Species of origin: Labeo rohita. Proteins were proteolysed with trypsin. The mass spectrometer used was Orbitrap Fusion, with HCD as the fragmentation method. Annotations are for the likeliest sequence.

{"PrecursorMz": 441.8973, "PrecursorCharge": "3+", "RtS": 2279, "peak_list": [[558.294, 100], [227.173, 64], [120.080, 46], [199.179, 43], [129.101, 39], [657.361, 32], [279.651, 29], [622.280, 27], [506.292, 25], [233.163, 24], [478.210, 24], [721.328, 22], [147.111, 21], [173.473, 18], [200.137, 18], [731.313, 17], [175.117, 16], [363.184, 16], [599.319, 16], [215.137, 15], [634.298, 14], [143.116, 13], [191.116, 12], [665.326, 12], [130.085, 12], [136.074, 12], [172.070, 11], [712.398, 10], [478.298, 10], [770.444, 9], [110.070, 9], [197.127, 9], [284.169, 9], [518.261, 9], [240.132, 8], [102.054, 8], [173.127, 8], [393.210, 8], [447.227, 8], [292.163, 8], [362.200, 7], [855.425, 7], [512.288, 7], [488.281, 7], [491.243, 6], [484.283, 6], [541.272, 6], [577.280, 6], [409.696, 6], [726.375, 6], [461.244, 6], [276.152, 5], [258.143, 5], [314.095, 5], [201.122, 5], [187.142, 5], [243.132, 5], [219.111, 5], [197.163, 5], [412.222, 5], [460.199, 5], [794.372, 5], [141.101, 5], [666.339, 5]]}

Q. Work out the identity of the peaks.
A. 102.05 is immonium E | 129.10 is y1-H2O | 130.09 is y1-NH3 | 136.07 is immonium Y | 147.11 is y1 | 258.14 is y2-H2O | 276.15 is y2 | 292.16 is b2 | 363.18 is y3 | 393.21 is b3 | 409.70 is y8²⁺ | 460.20 is y4-H2O | 478.21 is y4 | 478.30 is a4 | 488.28 is b4-H2O | 506.29 is b4 | 577.28 is y5 | 634.30 is y6 | 721.33 is y7

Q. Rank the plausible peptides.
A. KYTLPSGVDSEK, secure

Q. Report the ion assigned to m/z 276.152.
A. The m/z 276.152 peak is y2, meaning the last 2 residues (EK), charge 1+.